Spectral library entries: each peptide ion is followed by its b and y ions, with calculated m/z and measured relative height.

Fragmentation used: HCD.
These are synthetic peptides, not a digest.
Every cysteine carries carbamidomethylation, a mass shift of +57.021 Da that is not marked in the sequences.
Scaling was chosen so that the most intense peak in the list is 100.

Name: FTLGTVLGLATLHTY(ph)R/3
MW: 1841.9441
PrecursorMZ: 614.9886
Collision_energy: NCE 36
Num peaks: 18
175.119 20 y1
249.123 32 b2
328.631 6 y4++
418.149 8 y2
435.697 18 y6++
471.216 8 y7++
519.196 27 y3
527.758 7 y8++
556.268 41 y9++
612.810 39 y10++
656.255 63 y4
662.345 9 y11++
769.339 31 y5
870.387 50 y6
941.424 59 y7
1054.508 21 y8
1111.530 100 y9
1224.614 43 y10

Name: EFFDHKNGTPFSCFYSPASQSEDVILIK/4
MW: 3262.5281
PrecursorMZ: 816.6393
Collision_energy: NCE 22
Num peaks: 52
147.113 21 y1
260.197 13 y2
277.118 3 b2
373.281 20 y3
415.255 1 y7++
424.187 1 b3
458.771 8 y8++
486.365 13 y4
522.800 11 y9++
538.743 5 b9++
566.316 19 y10++
572.249 2 b14+++
585.433 9 y5
626.603 2 b15+++
650.361 74 y12++
655.614 21 b16+++
660.804 3 b11++
676.273 2 b5
687.965 4 b17+++
693.877 17 y13++
700.460 31 y6
704.320 2 b12++
711.644 10 b18+++
740.655 9 b19+++
783.341 2 b20+++
784.335 16 b13++
804.367 3 b6
829.503 43 y7
855.366 1 b22+++
857.870 34 b14++
893.708 7 b23+++
916.535 97 y8
918.410 5 b7
926.731 5 b24+++
939.401 36 b15++
964.425 5 b25+++
982.917 100 b16++
1031.444 1 b17++
1044.594 20 y9
1066.962 57 b18++
1076.480 7 b9
1094.535 3 y19++
1110.478 17 b19++
1131.626 26 y10
1174.507 11 b20++
1202.663 7 y11
1218.024 2 b21++
1299.715 18 y12
1340.058 6 b23++
1386.747 4 y13
1446.135 5 b25++
1502.677 3 b26++

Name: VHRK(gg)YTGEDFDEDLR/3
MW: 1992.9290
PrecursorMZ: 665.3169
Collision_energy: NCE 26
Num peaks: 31
175.119 5 y1
237.135 10 b2
288.203 91 y2
393.236 2 b3
397.688 1 y6++
399.722 13 b5++
403.230 4 y3
450.246 21 b6++
478.757 7 b7++
532.273 13 y4
543.278 29 b8++
600.791 36 b9++
647.299 22 y5
674.326 13 b10++
731.839 18 b11++
794.368 23 y6
796.360 6 b12++
798.437 6 b5
801.358 2 y12++
853.874 100 b13++
879.408 27 y13++
899.485 2 b6
909.395 21 y7
910.416 10 b14++
947.938 8 y14++
956.506 2 b7
1038.438 7 y8
1085.549 3 b8
1095.459 17 y9
1196.507 8 y10
1200.576 2 b9

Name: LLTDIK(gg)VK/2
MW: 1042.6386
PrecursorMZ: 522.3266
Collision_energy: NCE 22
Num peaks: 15
147.113 5 y1
227.175 41 b2
246.181 3 y2
328.223 5 b3
409.243 11 y6++
443.250 4 b4
465.785 8 y7++
488.319 8 y3
556.334 2 b5
601.403 8 y4
716.430 12 y5
798.472 2 b6
817.478 100 y6
897.540 3 b7
930.562 8 y7

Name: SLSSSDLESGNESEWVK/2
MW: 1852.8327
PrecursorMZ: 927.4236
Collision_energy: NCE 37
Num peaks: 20
147.113 28 y1
201.123 100 b2
246.181 28 y2
288.155 21 b3
375.187 6 b4
432.261 52 y3
462.219 8 b5
561.303 17 y4
577.246 4 b6
648.335 31 y5
777.378 11 y6
891.421 7 y7
948.442 24 y8
1035.474 50 y9
1164.517 27 y10
1277.601 11 y11
1392.628 6 y12
1479.660 6 y13
1566.692 3 y14
1653.724 2 y15

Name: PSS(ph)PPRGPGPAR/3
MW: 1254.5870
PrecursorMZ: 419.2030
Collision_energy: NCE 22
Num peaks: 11
175.119 7 y1
185.092 8 b2
351.652 2 b6++
352.090 26 b3
355.706 3 y7++
404.233 12 y8++
452.759 100 y9++
536.258 13 y10++
541.245 3 b11++
554.305 4 y6
579.774 38 y11++